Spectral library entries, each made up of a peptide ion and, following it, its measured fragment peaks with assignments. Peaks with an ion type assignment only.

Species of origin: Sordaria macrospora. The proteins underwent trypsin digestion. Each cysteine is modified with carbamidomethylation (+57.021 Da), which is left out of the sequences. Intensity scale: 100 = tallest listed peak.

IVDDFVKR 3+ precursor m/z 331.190
72.082: 44 "V immonium",
84.081: 10 "K-NH3 immonium",
86.097: 100 "L/I immonium",
88.040: 2 "D immonium",
120.081: 14 "F immonium",
158.092: 2 "y1-NH3",
175.119: 21 "y1",
185.165: 12 "a2",
187.108: 6 "VD-CO internal",
215.103: 7 "VD internal",
231.061: 2 "DD internal",
275.179: 5 "y4++",
286.191: 1 "y2-NH3",
303.214: 9 "y2",
324.179: 1 "y5-NH3++",
378.131: 2 "DDF internal",
390.207: 5 "y6++",
402.281: 15 "y3",
439.740: 6 "y7++",
477.195: 2 "VDDF internal",
549.352: 19 "y4",
646.363: 1 "y5-H2O",
664.378: 20 "y5",
779.406: 22 "y6"
Est. probability: 99%

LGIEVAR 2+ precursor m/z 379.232
72.081: 6 "V immonium",
86.097: 100 "L/I immonium",
143.118: 7 "a2",
171.113: 11 "b2",
175.119: 8 "y1",
215.139: 4 "IE-CO internal",
229.130: 2 "y2-NH3",
243.135: 3 "IE internal",
246.156: 3 "y2",
300.156: 2 "GIE internal",
345.224: 16 "y3",
456.257: 2 "y4-H2O",
474.267: 31 "y4",
587.351: 8 "y5",
644.374: 23 "y6"
Est. probability: 99%